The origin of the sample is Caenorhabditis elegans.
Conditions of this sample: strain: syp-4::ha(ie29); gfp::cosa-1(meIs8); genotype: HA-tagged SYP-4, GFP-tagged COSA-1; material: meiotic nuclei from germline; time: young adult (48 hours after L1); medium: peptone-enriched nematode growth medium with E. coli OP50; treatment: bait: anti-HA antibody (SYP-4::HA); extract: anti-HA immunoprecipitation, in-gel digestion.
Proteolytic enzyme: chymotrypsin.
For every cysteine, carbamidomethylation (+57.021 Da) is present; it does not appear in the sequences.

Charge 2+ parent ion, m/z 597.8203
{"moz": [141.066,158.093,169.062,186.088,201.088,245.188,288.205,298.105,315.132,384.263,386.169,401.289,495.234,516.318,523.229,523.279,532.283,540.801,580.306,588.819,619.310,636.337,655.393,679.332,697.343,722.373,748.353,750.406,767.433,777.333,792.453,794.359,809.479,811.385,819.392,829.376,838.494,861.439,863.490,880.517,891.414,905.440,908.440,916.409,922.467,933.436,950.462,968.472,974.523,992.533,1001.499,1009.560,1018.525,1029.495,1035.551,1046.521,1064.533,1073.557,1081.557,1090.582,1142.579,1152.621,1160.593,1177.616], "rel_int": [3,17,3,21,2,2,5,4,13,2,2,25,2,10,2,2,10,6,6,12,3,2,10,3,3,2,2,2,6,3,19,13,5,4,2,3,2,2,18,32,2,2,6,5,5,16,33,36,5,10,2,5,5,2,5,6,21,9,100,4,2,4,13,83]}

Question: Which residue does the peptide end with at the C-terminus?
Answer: L/I (leucine or isoleucine).

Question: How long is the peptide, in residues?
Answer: 10 residues.

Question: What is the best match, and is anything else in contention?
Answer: {"NAEAHRDRIL": "99%"}

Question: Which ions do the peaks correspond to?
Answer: 158.093 = a2 | 169.062 = b2-NH3 | 186.088 = b2 | 201.088 = internal AE | 245.188 = y2 | 298.105 = b3-NH3 | 315.132 = b3 | 384.263 = y3-NH3 | 386.169 = b4 | 401.289 = y3 | 495.234 = a5 | 516.318 = y4 | 523.229 = b5 | 540.801 = y9++ | 588.819 = p-H2O++ | 655.393 = y5-NH3 | 679.332 = b6 | 777.333 = b7-NH3 | 792.453 = y6-NH3 | 794.359 = b7 | 809.479 = y6 | 863.490 = y7-NH3 | 880.517 = y7 | 922.467 = a8 | 933.436 = b8-NH3 | 950.462 = b8 | 992.533 = y8-NH3 | 1009.560 = y8 | 1046.521 = b9-NH3

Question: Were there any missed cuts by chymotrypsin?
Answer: No, none.

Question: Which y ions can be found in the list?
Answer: y2, y3, y4, y6, y7, y8 and y9.

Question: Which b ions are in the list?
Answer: b2, b3, b4, b5, b6, b7 and b8.

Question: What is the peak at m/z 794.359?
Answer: You are looking at b7 at m/z 794.359, which corresponds to the first 7 residues (NAEAHRD), charge 1+.